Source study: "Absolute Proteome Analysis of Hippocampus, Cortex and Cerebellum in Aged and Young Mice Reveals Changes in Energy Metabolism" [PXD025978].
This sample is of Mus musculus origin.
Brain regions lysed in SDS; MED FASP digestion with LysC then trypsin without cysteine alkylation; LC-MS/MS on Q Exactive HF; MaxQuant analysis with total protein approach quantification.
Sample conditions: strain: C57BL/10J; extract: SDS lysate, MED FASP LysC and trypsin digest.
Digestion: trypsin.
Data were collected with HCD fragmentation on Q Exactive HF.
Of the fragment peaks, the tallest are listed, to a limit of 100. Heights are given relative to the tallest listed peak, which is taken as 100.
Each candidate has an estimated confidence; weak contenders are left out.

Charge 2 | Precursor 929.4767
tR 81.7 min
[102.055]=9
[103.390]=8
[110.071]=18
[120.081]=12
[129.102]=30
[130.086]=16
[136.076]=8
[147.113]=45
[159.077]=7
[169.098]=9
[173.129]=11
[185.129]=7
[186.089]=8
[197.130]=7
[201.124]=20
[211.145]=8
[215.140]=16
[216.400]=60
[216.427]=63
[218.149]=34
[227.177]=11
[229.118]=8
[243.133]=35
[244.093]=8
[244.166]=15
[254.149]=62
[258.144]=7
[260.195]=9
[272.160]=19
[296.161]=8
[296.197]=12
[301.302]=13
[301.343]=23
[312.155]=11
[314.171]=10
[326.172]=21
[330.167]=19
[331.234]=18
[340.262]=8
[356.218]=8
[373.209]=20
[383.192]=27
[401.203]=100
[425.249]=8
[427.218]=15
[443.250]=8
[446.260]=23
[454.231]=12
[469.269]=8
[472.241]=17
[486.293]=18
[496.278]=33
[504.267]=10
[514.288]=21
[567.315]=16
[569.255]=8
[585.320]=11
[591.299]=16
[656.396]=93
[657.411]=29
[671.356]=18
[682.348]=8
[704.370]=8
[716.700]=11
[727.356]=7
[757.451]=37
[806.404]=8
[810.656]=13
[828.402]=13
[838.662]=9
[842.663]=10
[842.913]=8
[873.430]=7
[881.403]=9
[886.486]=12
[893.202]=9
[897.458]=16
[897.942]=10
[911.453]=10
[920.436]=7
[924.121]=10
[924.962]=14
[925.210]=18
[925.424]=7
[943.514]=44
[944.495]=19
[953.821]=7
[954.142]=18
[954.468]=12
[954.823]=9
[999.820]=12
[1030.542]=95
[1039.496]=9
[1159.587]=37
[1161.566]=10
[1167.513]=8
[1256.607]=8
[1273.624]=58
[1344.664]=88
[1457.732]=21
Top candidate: ASIEIANESGETPLDIAK
How sure: firm, 99%
Mods: none | Theoretical neutral mass: 1856.9367 Da | Precursor error: +1.1 ppm | Matched intensity: 64% | Backbone bonds with an ion: 15 of 17 | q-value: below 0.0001 | Protein match: Arf-GAP with SH3 domain, ANK repeat and PH domain-containing protein 2 (Asap2, Q7SIG6) | Protein positions: 648-665 | Protein's organism: Mus musculus
Ion assignments:
immonium E	102.055
y1-H2O+	129.102
y1-NH3+	130.086
y1+	147.113
b2+	159.077
internal IA	185.129
internal AN	186.089
y2-NH3+	201.124
internal PL	211.145
internal IE-CO	215.140
y2+	218.149
internal LD	229.118
internal IE	243.133
internal NE	244.093
a3+	244.166
b3-H2O+	254.149
b3+	272.160
internal EIA-H2O	296.161
internal SIE-H2O	312.155
internal EIA	314.171
internal PLD	326.172
internal SIE	330.167
y3+	331.234
internal IEI	356.218
a4+	373.209
b4-H2O+	383.192
b4+	401.203
internal TPLD	427.218
internal SIEI	443.250
y4+	446.260
a5+	486.293
b5-H2O+	496.278
b5+	514.288
b6-H2O+	567.315
b6+	585.320
y6+	656.396
b7-NH3+	682.348
y7+	757.451
b8+	828.402
y8+	886.486
y9+	943.514
y10+	1030.542
y11+	1159.587
y12-NH3+	1256.607
y12+	1273.624
y13+	1344.664
y14+	1457.732